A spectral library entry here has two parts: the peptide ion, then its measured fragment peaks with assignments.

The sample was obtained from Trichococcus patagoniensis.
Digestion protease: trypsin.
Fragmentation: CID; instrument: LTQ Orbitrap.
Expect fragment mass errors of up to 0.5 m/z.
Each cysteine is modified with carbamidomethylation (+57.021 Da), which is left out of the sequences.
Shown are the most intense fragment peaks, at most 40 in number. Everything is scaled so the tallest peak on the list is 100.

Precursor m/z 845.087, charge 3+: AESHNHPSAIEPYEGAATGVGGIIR
458.17=12% (y4), 515.20=20% (y5), 522.75=21% (b10^2), 587.53=42% (b11^2), 671.41=24% (y7)
672.54=21%, 680.61=22% (y14^2), 681.39=28%, 694.58=23%, 717.35=42% (b13^2)
772.51=35% (y8), 773.40=16%, 781.98=100% (b14^2), 810.09=13%, 819.06=12%
826.54=18%, 827.20=23%, 827.81=16%, 831.64=19%, 836.74=24%
881.22=58%, 881.87=30% (b17^2), 923.28=26%, 930.96=18%, 932.05=98% (b18^2)
932.98=13%, 951.53=14% (b19-18^2), 960.72=35% (b19^2), 971.44=40% (y11), 972.34=21% (y11 13C)
1009.55=46%, 1010.52=40%, 1038.61=47% (b21^2), 1044.53=23% (b10), 1101.16=12%
1123.98=32% (y22^2 or b23^2), 1173.34=61% (b11), 1174.37=22% (b11 13C), 1180.74=19%, 1360.60=24% (y14)
ID confidence: almost certain

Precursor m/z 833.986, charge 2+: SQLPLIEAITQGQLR
329.01=10% (b3), 416.10=7% (y3), 473.19=60% (y4), 521.16=6% (b5-18), 539.13=6% (b5)
601.33=28% (y5), 634.11=6% (b6-18), 635.22=6%, 636.92=6%, 652.24=32% (b6)
661.44=6%, 669.80=78% (y12^2), 702.30=53% (y6), 726.38=39% (y13^2), 763.10=6% (b7-18)
781.09=29% (b7), 801.33=14%, 802.11=9%, 815.49=37% (y7), 816.36=21% (y7 13C)
817.38=6%, 824.63=17% (prec-18^2), 851.98=21% (b8), 852.65=7%, 886.37=30% (y8)
947.10=8% (b9-18), 948.29=7%, 965.20=66% (b9), 1015.05=23%, 1015.70=44%
1047.95=11%, 1065.01=6%, 1066.27=48% (b10), 1128.19=20% (y10), 1176.01=21%
1194.25=78% (b11), 1251.46=24% (b12), 1338.54=100% (y12), 1379.22=29%, 1492.24=23%
ID confidence: almost certain